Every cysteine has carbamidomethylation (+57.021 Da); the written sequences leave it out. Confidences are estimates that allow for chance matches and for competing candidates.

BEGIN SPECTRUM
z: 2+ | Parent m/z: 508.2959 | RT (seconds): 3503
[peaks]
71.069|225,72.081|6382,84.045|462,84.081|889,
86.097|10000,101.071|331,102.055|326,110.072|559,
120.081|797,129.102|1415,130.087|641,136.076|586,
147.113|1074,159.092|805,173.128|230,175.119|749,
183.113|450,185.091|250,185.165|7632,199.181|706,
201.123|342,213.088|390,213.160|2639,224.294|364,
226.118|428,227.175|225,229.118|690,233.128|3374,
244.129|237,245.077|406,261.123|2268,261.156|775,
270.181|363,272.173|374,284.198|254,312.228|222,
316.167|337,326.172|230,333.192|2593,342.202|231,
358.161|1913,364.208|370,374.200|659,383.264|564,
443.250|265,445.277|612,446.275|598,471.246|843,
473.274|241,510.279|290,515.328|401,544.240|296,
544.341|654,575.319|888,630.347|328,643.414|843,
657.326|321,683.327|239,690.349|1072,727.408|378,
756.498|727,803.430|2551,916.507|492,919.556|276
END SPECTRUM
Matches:
1. VLLDELWK, 0.99
Intensity explained: 69%
Bond coverage: 7 of 7
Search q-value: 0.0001
From protein: Type VII secretion-associated serine protease mycosin (mycP, A0ABY6IGC5)
Observed mass: 1014.577 Da
Stretches of unproven order: none
Fragment annotation: 147.11 is y1; 333.19 is y2; 446.28 is y3; 575.32 is y4; 690.35 is y5; 803.43 is y6; 916.51 is y7; 213.16 is b2; 129.10 is y1-H2O; 130.09 is y1-NH3; 316.17 is y2-NH3; 185.17 is a2; 199.18 is LL-CO internal; 201.12 is LD-CO internal; 227.18 is LL internal; 229.12 is LD internal; 245.08 is DE internal; 342.20 is LLD internal; 358.16 is LDE internal; 471.25 is LLDE internal; 544.24 is DELW internal; 72.08 is Imm-V; 84.05 is Imm-E-H2O; 84.08 is Imm-K-NH3; 86.10 is Imm-L/I; 102.06 is Imm-E; 159.09 is Imm-W

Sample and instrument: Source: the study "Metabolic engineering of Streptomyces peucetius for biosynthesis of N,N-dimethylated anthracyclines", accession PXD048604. The sample under study is from Streptomyces peucetius subsp. caesius. Enzyme: trypsin. The measurements used Q Exactive HF as the mass spectrometer and HCD for fragmentation.